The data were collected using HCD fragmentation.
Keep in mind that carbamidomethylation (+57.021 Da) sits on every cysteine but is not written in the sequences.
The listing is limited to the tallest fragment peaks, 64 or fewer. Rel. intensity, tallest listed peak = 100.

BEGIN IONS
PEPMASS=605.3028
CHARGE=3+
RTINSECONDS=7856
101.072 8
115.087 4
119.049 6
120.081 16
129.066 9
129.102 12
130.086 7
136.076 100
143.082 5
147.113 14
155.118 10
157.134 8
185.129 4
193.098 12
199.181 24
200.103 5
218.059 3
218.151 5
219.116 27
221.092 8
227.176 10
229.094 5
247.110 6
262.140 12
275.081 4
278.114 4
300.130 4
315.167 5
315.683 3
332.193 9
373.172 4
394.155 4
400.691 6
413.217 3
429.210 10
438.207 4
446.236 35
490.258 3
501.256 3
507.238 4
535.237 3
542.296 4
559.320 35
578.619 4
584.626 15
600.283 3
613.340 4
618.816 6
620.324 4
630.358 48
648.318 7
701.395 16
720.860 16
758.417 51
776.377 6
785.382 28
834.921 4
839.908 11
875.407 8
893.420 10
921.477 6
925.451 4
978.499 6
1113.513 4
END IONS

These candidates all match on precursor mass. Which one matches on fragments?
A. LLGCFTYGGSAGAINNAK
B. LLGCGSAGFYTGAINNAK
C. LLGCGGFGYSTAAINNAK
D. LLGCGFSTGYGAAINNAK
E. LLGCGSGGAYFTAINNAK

LLGCGFSTGYGAAINNAK, option D. Matches (b and y ions) = 9 for A, 9 for B, 11 for C, 15 for D and 9 for E.

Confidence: firm
Marked peaks:
int. GA-CO: 101.072
int. AA-CO: 115.087
immonium F: 120.081
int. GA: 129.066
y1-H2O: 129.102
y1-NH3: 130.086
immonium Y: 136.076
int. AA: 143.082
y1: 147.113
int. AI-CO: 157.134
int. AI: 185.129
int. GY-CO: 193.098
a2: 199.181
int. GAA: 200.103
int. GC: 218.059
y2: 218.151
int. GY: 221.092
b2: 227.176
int. NN: 229.094
int. GCG: 275.081
int. GYG: 278.114
int. NNA: 300.130
y3-NH3: 315.167
y6++: 315.683
y3: 332.193
int. AINN: 413.217
y4-NH3: 429.210
y4: 446.236
y5-NH3: 542.296
y5: 559.320
a6: 620.324
y6: 630.358
b6: 648.318
y7: 701.395
y8: 758.417
b9-H2O: 875.407
b9: 893.420
y9: 921.477
y10: 978.499
b11: 1113.513